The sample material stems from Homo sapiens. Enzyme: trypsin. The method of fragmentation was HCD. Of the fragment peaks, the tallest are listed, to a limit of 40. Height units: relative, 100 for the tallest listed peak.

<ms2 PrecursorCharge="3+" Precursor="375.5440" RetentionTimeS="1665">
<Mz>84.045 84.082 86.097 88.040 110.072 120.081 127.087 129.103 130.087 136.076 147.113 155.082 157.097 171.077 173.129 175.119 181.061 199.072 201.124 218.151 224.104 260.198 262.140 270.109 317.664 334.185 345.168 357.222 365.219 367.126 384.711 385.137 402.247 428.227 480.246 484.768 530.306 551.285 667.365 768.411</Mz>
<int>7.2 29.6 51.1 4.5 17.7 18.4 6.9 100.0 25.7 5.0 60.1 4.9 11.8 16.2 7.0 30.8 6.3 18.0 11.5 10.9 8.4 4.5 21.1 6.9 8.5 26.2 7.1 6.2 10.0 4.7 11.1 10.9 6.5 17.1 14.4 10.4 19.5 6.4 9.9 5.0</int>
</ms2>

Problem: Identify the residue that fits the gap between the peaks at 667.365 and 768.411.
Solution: The gap amounts to 101.046; the matching residue is threonine (T) at residue mass 101.048.

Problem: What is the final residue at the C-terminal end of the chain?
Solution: Residue: arginine (R).

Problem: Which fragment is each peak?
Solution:
  175.119 y1 +R
  402.247 y3 +NI
  530.306 y4 +Q
  667.365 y5 +H
  334.185 y5 2+
  768.411 y6 +T
  384.711 y6 2+
  428.227 y7 2+ +S
  484.768 y8 2+ +L
  157.097 b2 +GV
  129.103 a2
  173.129 int. LS-CO
  201.124 int. LS
  84.045 Imm-Q-NH3
  86.097 Imm-L/I
  110.072 Imm-H

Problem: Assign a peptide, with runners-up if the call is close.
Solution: GVLSTHQNIR (secure, 99%)

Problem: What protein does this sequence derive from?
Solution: Malonate--CoA ligase ACSF3, mitochondrial (ACSF3, Q4G176), residues 211 to 220.